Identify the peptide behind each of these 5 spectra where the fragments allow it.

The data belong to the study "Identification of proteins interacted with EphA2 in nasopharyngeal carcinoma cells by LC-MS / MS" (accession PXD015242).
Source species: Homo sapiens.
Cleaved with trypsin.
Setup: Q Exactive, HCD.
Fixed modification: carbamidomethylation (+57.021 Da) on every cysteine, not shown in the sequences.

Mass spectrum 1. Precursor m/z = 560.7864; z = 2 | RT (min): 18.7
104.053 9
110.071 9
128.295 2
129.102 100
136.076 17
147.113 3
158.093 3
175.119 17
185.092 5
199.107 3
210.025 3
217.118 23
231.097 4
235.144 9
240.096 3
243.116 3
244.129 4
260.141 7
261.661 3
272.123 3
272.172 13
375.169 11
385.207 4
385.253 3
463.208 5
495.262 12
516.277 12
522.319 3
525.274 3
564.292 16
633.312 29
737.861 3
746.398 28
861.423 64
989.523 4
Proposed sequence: MKDLGIQCR
Confidence: 90%
PTMs: only the fixed ones | Chemical formula: C45H81N15O14S2 | Matched intensity: 45% | Taxon: Homo sapiens | Observed mass: 1119.558 Da
Marked peaks:
y7: 861.423
y5: 633.312
y6: 746.398
y1: 175.119
y8^2: 495.262
b3: 375.169
Imm-M: 104.053
b2: 260.141
y3: 463.208
int(KD): 244.129
y8: 989.523
y1-NH3: 158.093
b2-NH3: 243.116

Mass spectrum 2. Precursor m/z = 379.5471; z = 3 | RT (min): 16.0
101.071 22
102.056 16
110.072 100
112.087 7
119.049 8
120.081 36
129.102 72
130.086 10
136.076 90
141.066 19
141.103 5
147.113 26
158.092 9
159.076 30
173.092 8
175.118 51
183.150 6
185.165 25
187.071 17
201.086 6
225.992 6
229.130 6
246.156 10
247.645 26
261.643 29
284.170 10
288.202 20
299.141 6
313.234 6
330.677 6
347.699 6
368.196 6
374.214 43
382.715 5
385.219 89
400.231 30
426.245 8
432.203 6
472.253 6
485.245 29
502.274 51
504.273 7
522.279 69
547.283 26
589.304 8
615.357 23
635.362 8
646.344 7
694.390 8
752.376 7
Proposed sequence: RLDHLQQAR
Confidence: 99%
PTMs: none | Chemical formula: C47H81N19O14 | Matched intensity: 49% | Taxon: Homo sapiens | Observed mass: 1135.619 Da
Marked peaks:
Imm-H: 110.072
b3: 385.219
b4: 522.279
y1: 175.118
y4: 502.274
y3: 374.214
b4^2: 261.643
y4-NH3: 485.245
y5: 615.357
Imm-Q: 101.071
y2: 246.156
y1-NH3: 158.092
b5: 635.362
Imm-R-NH3: 112.087
b3-NH3: 368.196
y2-NH3: 229.130

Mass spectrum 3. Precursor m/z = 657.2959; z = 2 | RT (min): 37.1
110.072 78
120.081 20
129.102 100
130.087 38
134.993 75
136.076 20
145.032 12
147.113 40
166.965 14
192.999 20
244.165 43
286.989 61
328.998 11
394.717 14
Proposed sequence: KGSGDYM[+15.9949]PMSPK
Confidence: 30%
Could also be: KGSGDYMPM[+15.9949]SPK [25%]
The peaks do not settle the modification site.
Observed mass: 1312.577 Da
Marked peaks for the leading candidate:
y1-H2O: 129.102
y2: 244.165
y1: 147.113
y1-NH3: 130.087
Imm-Y: 136.076

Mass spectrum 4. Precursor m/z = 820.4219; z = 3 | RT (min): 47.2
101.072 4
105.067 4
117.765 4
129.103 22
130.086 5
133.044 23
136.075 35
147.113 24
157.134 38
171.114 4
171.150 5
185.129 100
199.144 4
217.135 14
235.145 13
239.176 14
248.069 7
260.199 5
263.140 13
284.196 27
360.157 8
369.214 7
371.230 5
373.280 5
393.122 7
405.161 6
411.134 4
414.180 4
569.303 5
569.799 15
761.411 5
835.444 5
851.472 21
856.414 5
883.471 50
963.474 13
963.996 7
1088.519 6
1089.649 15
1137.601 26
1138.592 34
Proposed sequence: IAVYSCPFDGM[+15.9949]ITETKGTVLIK
Confidence: 90%
PTMs: oxidation on M11 | Chemical formula: C110H179N25O34S2 | Matched intensity: 75% | Taxon: Homo sapiens | Observed mass: 2458.244 Da
Marked peaks:
b2: 185.129
y16^2: 883.471
a2: 157.134
Imm-Y: 136.075
b3: 284.196
y1: 147.113
Imm-C(cam): 133.044
y1-H2O: 129.103
y16-CH4SO^2: 851.472
y10: 1089.649
int(VY): 263.140
y17^2: 963.474
int(VY-CO): 235.145
int(PFD): 360.157
int(SC): 248.069
int(YSC-H2O): 393.122
y19^2: 1088.519
int(CPF): 405.161
int(GTVL): 371.230
y3: 373.280
y1-NH3: 130.086
y14^2: 761.411
y2: 260.199
int(YSC): 411.134
int(AV): 171.114

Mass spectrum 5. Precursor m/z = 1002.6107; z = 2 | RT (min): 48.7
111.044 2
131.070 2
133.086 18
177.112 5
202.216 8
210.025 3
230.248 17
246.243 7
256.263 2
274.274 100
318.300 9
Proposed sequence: no reliable match
Observed mass: 2003.207 Da